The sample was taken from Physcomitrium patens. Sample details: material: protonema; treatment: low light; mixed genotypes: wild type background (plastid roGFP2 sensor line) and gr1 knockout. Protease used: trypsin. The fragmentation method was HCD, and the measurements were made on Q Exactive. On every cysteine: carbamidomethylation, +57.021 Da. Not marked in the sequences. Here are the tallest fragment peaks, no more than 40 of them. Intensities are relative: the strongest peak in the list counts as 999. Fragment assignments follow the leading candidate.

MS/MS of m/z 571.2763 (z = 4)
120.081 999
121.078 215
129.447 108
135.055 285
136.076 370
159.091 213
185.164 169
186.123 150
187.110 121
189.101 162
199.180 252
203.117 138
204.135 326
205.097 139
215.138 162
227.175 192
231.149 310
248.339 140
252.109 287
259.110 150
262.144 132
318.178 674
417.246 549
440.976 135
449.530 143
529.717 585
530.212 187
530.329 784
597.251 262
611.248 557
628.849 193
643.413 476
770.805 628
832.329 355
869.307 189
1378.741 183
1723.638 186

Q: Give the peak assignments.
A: 120.081 Imm-F, 136.076 Imm-Y, 159.091 Imm-W, 186.123 y2-H2O, 187.110 y2-NH3, 199.180 int(IL-CO), 204.135 y2, 205.097 int(FG), 227.175 int(IL), 252.109 b2, 318.178 y3, 417.246 y4, 529.717 b8^2, 530.329 y5, 611.248 b9^2, 643.413 y6, 770.805 b12^2, 832.329 b6

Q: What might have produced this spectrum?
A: NHPHWCPEYFGDVILVNGK (prob. 0.99)

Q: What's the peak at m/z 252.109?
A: You are looking at b2 at m/z 252.109, which corresponds to the first 2 residues (NH), charge 1+.

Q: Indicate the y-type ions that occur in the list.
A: y2, y3, y4, y5 and y6.

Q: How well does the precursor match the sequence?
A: Calc. m/z 571.2757, error +1.0 ppm.